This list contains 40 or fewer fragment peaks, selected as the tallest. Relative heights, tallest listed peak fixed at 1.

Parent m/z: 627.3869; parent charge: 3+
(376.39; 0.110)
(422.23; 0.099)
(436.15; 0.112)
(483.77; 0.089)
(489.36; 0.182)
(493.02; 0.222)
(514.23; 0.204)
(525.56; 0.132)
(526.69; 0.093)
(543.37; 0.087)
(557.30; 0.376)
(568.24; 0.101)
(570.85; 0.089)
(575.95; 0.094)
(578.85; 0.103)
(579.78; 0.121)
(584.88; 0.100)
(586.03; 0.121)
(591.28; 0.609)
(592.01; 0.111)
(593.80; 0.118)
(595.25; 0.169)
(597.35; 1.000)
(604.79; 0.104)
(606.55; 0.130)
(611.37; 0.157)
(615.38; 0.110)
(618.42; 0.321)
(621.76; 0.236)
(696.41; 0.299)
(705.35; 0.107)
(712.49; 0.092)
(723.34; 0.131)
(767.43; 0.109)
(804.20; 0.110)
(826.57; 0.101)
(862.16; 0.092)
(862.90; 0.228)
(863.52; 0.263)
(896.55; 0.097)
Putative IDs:
#1 (+229.16)-K(+229.16)GNLLEYDLK(+229.16) - 99%
PTMs: a TMT 6/10/11-plex tag on the N-terminus, a TMT 6/10/11-plex tag on K1 and a TMT 6/10/11-plex tag on K10
Monoisotopic mass: 1879.1387 Da
Mass error: +0.1 ppm
From protein: VID27 cytoplasmic protein (PAPYR_9434, A0ABQ8UDZ0)
Protein positions: 1023-1032
Measured neutral mass: 1879.139 Da
Ion assignments: 376.39 (y1), 489.36 (y2), 767.43 (y4), 896.55 (y5), 618.42 (y8++), 493.02 (b5++), 557.30 (b6++), 696.41 (b8++)

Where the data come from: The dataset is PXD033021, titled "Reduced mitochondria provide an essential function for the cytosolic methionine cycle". The sample material stems from Paratrimastix pyriformis. Proteins were cut into peptides with trypsin. Measured on Orbitrap Fusion (CID). Fragments were measured at unit resolution, so match them within 0.5 m/z.